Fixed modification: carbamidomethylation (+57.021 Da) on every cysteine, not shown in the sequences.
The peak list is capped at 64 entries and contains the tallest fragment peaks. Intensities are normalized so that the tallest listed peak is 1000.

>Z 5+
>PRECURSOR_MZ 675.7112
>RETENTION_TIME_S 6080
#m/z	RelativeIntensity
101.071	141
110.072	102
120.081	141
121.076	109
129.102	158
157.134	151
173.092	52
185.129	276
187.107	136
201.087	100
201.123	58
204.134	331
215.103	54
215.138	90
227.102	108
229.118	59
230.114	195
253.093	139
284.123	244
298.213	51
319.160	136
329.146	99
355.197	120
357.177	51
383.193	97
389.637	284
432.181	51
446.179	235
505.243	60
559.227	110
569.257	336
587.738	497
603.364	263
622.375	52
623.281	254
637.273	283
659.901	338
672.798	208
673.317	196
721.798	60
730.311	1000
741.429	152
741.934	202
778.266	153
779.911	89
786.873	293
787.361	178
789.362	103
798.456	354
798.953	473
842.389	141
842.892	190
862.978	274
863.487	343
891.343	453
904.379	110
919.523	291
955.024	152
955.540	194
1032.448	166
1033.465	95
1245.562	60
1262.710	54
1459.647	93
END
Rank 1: DHNCHNLPEGVADLTQIDVNVQDHFWDGK picked at isotope +1
How sure: high
Calculated monoisotopic mass: 3372.5218 Da; Explained intensity: 62%; Backbone bonds with an ion: 17 of 28; Organism: Homo sapiens; Residues the ladder does not order: D1-H2, N3-N6, P8-E9, L14-Q16, D18-V19, N20-V21, H24-F25, G28-K29
Explained peaks:
101.071 → imm(Q)
110.072 → imm(H)
120.081 → imm(F)
129.102 → y1-H2O
187.107 → y2-NH3
201.123 → int. DL-CO
204.134 → y2
215.103 → int. DV
215.138 → int. LT
227.102 → int. PE
229.118 → int. DL
230.114 → int. TQ
253.093 → b2
284.123 → int. PEG
319.160 → y3
329.146 → int. DVN
357.177 → int. QID
383.193 → int. PEGV
389.637 → b6^2+
446.179 → b7^2+
505.243 → y4
559.227 → b9^2+
569.257 → int. PEGVAD
587.738 → b10^2+
623.281 → y10^2+
637.273 → b11^2+
672.798 → b12^2+
721.798 → b13-NH3^2+
730.311 → b13^2+
778.266 → b6
786.873 → y13^2+
789.362 → y6
842.389 → y14-NH3^2+
842.892 → y14-NH3^2+ 13C
891.343 → b7
904.379 → y7
1032.448 → y8
1245.562 → y10
1459.647 → y12

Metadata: Sample source (organism): Homo sapiens. The peptide ions were fragmented by HCD.